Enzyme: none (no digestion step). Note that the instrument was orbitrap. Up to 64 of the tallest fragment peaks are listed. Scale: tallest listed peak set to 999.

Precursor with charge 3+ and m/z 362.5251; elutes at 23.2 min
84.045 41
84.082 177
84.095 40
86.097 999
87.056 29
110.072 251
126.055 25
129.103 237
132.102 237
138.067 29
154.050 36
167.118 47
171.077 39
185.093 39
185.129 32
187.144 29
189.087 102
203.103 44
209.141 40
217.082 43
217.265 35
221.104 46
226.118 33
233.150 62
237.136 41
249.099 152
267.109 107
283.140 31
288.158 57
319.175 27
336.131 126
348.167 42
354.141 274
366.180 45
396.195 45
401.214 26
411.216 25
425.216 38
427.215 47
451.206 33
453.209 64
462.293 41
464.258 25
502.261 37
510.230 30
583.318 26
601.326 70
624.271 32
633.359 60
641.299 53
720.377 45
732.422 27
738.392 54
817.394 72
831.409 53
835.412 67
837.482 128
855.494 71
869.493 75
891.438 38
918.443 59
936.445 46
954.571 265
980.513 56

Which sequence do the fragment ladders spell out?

Charge 3+ and m/z 362.5251 put the neutral mass of the precursor at 1084.553 Da.

For the y series, read from the C-terminus and start from water plus a proton (19.018):
y1 132.102: +113.084 = L/I
y2 233.150: +101.048 = T
y4 462.293: +229.143 = a gap (could be K + T, in either order)
y6 633.359: +171.066 = a gap (could be G + N, in either order)
y7 732.422: +99.063 = V
y8 869.493: +137.071 = H
Subtract the last y ion from the whole peptide (MH+): 216.07 = a gap (could be D + T, or E + S, in either order)

b ladder from the N-terminus, baseline proton = 1.007:
b2 217.082: +216.075 = a gap (could be C + L/I, or D + T, or E + S, in either order)
b3 354.141: +137.059 = H
b4 453.209: +99.068 = V
b5 510.230: +57.021 = G
b6 624.271: +114.041 = N

So far the sequence reads [216.075 Da]HVGN[229.143 Da]TL, with masses in place of the unread parts. Any L could be I.

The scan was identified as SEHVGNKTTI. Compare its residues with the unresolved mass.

The gap of 216.075 is SE, calculated 216.075.
The gap of 229.143 is KT, calculated 229.143.
Whole peptide: calculated 1084.551 Da, measured 1084.553.

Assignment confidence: 99%
Peak labels: immonium E-H2O at 84.05, immonium K-NH3 at 84.08, immonium L/I at 86.10, immonium N at 87.06, immonium H at 110.07, y1 at 132.10, int TT-H2O at 185.09, a2 at 189.09, int TT at 203.10, int HV-CO at 209.14, b2 at 217.08, y2 at 233.15, int HV at 237.14, int EH-H2O at 249.10, int EH at 267.11, b3-H2O at 336.13, int EHV-H2O at 348.17, b3 at 354.14, int EHV at 366.18, int GNKT at 401.21, a4 at 425.22, b8++ at 427.22, b4 at 453.21, y4 at 462.29, b5 at 510.23, b6 at 624.27, y6 at 633.36, y7 at 732.42, b8-H2O at 835.41, y8 at 869.49, b9-H2O at 936.45, y9-H2O at 980.51